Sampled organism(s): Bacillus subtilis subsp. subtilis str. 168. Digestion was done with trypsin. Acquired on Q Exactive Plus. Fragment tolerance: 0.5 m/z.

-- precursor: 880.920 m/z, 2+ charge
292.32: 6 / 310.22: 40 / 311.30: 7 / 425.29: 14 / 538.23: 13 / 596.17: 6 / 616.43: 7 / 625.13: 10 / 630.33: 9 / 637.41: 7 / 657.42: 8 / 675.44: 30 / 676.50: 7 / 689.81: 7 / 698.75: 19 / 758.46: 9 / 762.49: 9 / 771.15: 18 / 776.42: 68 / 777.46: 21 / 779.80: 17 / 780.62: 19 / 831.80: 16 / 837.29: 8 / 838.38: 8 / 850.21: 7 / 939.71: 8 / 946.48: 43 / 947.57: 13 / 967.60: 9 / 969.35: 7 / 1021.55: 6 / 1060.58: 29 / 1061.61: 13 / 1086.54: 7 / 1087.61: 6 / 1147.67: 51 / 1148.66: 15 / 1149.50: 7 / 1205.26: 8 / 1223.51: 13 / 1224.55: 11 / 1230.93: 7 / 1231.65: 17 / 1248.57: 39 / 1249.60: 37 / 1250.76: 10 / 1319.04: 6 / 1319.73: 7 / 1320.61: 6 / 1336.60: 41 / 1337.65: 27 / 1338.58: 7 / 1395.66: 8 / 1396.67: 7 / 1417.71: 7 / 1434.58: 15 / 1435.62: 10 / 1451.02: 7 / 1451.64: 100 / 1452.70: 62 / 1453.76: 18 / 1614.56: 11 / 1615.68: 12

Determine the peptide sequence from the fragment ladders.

The neutral mass is 1759.825 Da for the 2+ precursor at m/z 880.920.

y series, read from the C-terminus, beginning at water plus a proton (19.018):
y2 310.22: +291.20 = a gap (could be C(+57.02) + M, or K/Q + Y, in either order)
y3 425.29: +115.07 = D
y4 538.23: +112.94 = L/I
y5 675.44: +137.21 = H
y6 776.42: +100.98 = T
y8 946.48: +170.06 = a gap (could be A + V, or G + L/I, in either order)
y9 1060.58: +114.10 = N
y10 1147.67: +87.09 = S
y11 1248.57: +100.90 = T
y12 1395.66: +147.09 = F
Delta mass, final y ion to intact peptide (MH+): 365.17 = residues left unassigned

b-ion ladder, read starting at the N-terminus, from a single proton (1.007):
b ion 1086.54: +1085.53 = residues left unassigned
b ion 1223.51: +136.97 = H
b ion 1336.60: +113.09 = L/I
b ion 1451.64: +115.04 = D
b ion 1614.56: +162.92 = Y
The whole peptide (MH+ - H2O) lies 128.26 above the last b ion, matching K/Q

Together the steps give <365.17>FTSN<170.06>THLDY(K/Q), with each open stretch written as its mass. Read L as L or I.

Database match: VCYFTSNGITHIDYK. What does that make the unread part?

The gap of 365.17 is VCY, calculated 365.141.
The gap of 170.06 is GI, calculated 170.106.
Total: 1759.824 Da calculated, 1759.825 Da from the precursor.

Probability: 99%
Peak annotations: b13 (1451.64); y6 (776.42); b13 13C (1452.70); y10 (1147.67); y8 (946.48); b12 (1336.60); y2 (310.22); y11 (1248.57); y11 13C (1249.60); y5 (675.44); y9 (1060.58); b12 13C (1337.65); y6 13C (777.46); y12++ (698.75); y13-H2O++ (771.15); y11-NH3 (1231.65); y13++ (779.80); y14++ (831.80); y10 13C (1148.66); b13-NH3 (1434.58); y3 (425.29); y8 13C (947.57); y9 13C (1061.61); y4 (538.23); b11 (1223.51); b14 13C (1615.68); b11 13C (1224.55); b14 (1614.56); b13-NH3 13C (1435.62); y11++ (625.13); b9-H2O (967.60); y6-H2O (758.46); y5-H2O (657.42); y12 (1395.66); b10 (1086.54); b12-NH3 (1319.73); y5 13C (676.50); y12 13C (1396.67); b5-H2O (596.17); y2-H2O (292.32); b10 13C (1087.61); b12-NH3 13C (1320.61)